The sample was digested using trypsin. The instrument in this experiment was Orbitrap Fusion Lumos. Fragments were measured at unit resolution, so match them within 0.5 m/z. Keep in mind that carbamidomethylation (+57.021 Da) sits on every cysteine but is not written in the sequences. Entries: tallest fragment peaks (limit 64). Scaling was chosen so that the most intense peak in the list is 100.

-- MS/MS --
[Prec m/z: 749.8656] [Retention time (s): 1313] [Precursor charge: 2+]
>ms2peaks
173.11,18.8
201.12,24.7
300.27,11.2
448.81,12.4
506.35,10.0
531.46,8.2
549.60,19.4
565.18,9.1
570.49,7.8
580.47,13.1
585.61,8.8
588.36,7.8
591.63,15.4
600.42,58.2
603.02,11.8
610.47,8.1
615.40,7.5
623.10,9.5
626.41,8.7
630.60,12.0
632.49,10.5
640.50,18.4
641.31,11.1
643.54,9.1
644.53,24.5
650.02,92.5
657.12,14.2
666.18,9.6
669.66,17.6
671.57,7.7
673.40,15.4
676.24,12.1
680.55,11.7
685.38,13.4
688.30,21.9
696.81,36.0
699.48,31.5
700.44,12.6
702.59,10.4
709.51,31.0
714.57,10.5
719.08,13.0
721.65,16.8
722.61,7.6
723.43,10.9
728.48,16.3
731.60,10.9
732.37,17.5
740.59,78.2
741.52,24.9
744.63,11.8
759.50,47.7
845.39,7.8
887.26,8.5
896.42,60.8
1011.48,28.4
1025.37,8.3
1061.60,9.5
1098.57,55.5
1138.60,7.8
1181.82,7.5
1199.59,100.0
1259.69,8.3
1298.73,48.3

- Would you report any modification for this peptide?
  No reportable modification.

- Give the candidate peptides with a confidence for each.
  TVVTSDHGNNLGER (99%)

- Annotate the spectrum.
  y5 at 588.36, y6 at 702.59, y7 at 759.50, y8 at 896.42, y8^2 at 448.81, y9 at 1011.48, y9^2 at 506.35, y10 at 1098.57, y11 at 1199.59, y11^2 at 600.42, y12 at 1298.73, y12^2 at 650.02, y13^2 at 699.48, b2 at 201.12, b3 at 300.27, b10 at 1025.37, b11 at 1138.60, y5-H2O at 570.49, y6-NH3 at 685.38, y11-H2O at 1181.82, a2 at 173.11

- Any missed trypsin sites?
  No missed sites.